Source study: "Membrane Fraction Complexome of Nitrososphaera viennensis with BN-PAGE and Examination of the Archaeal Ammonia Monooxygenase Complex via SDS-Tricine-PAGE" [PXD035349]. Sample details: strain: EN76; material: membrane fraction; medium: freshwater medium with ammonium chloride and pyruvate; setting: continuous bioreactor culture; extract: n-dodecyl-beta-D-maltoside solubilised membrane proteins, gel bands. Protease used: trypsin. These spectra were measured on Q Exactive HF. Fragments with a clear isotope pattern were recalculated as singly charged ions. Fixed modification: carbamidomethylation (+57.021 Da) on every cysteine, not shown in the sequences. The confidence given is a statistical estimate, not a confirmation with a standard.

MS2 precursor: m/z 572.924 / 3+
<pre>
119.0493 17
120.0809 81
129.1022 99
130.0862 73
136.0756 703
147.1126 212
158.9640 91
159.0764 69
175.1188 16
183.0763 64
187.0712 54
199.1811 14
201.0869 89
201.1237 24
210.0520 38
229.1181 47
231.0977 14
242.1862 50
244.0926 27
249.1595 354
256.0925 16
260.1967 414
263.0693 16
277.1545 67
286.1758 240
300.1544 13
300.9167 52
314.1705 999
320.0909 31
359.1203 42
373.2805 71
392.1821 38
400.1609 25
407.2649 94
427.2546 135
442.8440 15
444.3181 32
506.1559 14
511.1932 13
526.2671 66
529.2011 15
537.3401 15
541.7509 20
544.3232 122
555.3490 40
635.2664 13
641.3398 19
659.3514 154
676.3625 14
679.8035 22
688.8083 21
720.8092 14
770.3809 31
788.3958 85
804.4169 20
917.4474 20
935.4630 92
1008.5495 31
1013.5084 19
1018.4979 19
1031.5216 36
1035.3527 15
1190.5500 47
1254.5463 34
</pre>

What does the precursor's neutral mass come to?
Applying (m/z − 1.00728) × 3 yields 1715.750 Da.

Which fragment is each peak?
y1 +K 147.1126, y2 +L 260.1967, y3 +F 407.2649, y4 +H 544.3232, y5 +N(+0.98) 659.3514, y6 +E 788.3958, y7 +F 935.4630, y8 2+ +M(+15.99) 541.7509, y10 +GD 1254.5463, y12 2+ +DA 720.8092, b2 +YL 277.1545, b3 +D 392.1821, b6 +AGD 635.2664, y1-H2O 129.1022, y1-NH3 130.0862, y2-H2O 242.1862, y6-H2O 770.3809, y7-H2O 917.4474, y8-CH4SO 1018.4979, y10-CH4SO 1190.5500, y12-CH4SO 2+ 688.8083, a2 249.1595, internal DA-CO 159.0764, internal DA 187.0712, internal LD-CO 201.1237, internal LD 229.1181, internal DAG 244.0926, internal DM(+15.99) 263.0693, internal LDA 300.1544, internal GDM(+15.99) 320.0909, internal DAGD 359.1203, internal N(+0.98)HF 400.1609, internal FEN(+0.98)H 529.2011, immonium F 120.0809, immonium Y 136.0756

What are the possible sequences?
YLDAGDM(+15.99)FEN(+0.98)HFLK
Assignment confidence: 99%

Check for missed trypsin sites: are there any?
No, none.

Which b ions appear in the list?
b2, b3 and b6.

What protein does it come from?
A-type ATP synthase subunit B (atpB, A0A060HSU8), residues 406 to 419.